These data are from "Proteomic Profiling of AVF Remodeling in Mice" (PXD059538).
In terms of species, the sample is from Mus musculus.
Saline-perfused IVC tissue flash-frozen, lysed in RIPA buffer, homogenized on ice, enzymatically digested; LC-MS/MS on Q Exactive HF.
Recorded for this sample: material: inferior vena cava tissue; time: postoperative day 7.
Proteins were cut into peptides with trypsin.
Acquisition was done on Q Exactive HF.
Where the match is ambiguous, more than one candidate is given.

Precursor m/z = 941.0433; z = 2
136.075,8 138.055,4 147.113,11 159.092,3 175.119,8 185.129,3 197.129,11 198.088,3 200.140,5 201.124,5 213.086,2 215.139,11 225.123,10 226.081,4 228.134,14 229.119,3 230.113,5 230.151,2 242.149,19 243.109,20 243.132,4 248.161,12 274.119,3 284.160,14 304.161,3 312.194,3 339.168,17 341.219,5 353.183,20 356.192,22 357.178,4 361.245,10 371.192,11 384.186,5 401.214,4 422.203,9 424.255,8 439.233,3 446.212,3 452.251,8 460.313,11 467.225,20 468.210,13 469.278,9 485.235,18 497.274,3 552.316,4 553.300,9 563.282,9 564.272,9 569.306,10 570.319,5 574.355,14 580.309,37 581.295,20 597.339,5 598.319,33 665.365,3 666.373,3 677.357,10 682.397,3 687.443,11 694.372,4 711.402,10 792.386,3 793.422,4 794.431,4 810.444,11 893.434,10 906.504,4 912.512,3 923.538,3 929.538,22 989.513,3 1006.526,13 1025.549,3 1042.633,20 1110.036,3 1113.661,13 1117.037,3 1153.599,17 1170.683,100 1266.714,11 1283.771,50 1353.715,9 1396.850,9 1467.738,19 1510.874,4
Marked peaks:
  147.113 y1 +K
  248.161 y2 +T
  361.245 y3 +L
  460.313 y4 +V
  574.355 y5 +N
  687.443 y6 +L
  929.538 y8 +NQ
  1042.633 y9 +I
  1113.661 y10 +A
  1170.683 y11 +G
  1283.771 y12 +I
  1396.850 y13 +L
  243.132 b2 +EL
  371.192 b3 +Q
  485.235 b4 +N
  598.319 b5 +L
  711.402 b6 +I
  230.151 y2-H2O
  912.512 y8-NH3
  225.123 b2-H2O
  353.183 b3-H2O
  467.225 b4-H2O
  468.210 b4-NH3
  580.309 b5-H2O
  581.295 b5-NH3
  694.372 b6-NH3
  215.139 a2
  185.129 internal-AI
  200.140 internal-NL-CO
  228.134 internal-NL
  242.149 internal-LQ
  243.109 internal-QN
  341.219 internal-NLI
  356.192 internal-LQN
  469.278 internal-LQNL
Rank 1: ELQNLIGAINQLNVLTK - 99%
PTMs: none
Precursor error: -0.6 ppm
Backbone bonds with an ion: 14 of 16
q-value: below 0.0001
Source protein: Multimerin-1 (Mmrn1, B2RPV6)
Order taken from the database: E1-L2, N10-Q11